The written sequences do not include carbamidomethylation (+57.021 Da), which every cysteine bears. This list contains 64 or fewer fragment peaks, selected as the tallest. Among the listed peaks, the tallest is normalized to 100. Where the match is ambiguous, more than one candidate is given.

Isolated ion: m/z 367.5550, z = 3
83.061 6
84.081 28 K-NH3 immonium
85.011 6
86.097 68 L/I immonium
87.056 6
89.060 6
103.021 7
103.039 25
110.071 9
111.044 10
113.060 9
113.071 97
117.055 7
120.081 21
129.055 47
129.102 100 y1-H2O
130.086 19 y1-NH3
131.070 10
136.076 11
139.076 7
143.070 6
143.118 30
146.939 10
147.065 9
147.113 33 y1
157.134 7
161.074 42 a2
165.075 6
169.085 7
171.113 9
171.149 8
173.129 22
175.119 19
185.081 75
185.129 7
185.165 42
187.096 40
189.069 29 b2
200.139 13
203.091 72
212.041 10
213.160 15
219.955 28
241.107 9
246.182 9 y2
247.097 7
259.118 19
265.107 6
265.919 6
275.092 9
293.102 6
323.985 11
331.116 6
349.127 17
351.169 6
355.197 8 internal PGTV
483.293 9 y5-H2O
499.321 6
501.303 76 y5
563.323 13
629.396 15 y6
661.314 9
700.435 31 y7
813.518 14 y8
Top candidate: GMVLAKPGTVK (confidence 99%)
Modified residues: none | Formula: C49H89N13O13S | Theoretical neutral mass: 1099.6424 Da | Matched intensity: 36% | Backbone bonds with an ion: 7 of 10 | Protein match: Elongation factor Tu, mitochondrial (TUF1, P02992) | Species: Saccharomyces cerevisiae | Neutral mass: 1099.643 Da

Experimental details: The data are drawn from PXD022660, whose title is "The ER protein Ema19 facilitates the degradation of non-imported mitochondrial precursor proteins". Species in the dataset: Chlamydomonas reinhardtii and Saccharomyces cerevisiae. Experimental condition: material: cell lysate; medium: full medium with 2% glucose; extract: GFP-Trap co-immunoprecipitation, on-bead tryptic digest. Protease used: trypsin. The experiment used Q Exactive HF as its mass spectrometer. Fragment peaks have been charge-reduced to 1+ wherever their charge could be determined.